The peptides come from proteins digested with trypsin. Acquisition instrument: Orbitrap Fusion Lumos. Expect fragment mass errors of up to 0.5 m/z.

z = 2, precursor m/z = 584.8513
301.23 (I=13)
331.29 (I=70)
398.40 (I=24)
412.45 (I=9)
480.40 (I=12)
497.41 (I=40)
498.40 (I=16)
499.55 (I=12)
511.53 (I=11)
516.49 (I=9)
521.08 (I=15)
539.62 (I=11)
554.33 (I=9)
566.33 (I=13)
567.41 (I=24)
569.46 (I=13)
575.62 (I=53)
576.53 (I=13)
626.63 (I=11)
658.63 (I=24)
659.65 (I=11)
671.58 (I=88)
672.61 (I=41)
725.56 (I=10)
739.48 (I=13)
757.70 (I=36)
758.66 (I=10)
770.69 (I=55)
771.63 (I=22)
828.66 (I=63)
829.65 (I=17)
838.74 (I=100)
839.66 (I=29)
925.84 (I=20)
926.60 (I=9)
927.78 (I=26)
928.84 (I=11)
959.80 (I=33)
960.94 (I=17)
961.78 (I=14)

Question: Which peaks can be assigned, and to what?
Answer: 331.29 y3 | 658.63 y6 | 757.70 y7 | 828.66 y8 | 927.78 y9 | 521.08 y10²⁺ | 412.45 b5 | 511.53 b6 | 626.63 b7 | 725.56 b8 | 838.74 b9 | 925.84 b10 | 659.65 y6 M+1 | 758.66 y7 M+1 | 829.65 y8 M+1 | 839.66 b9 M+1 | 928.84 y9 M+1

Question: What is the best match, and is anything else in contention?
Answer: AGIVAVDVISPK 99%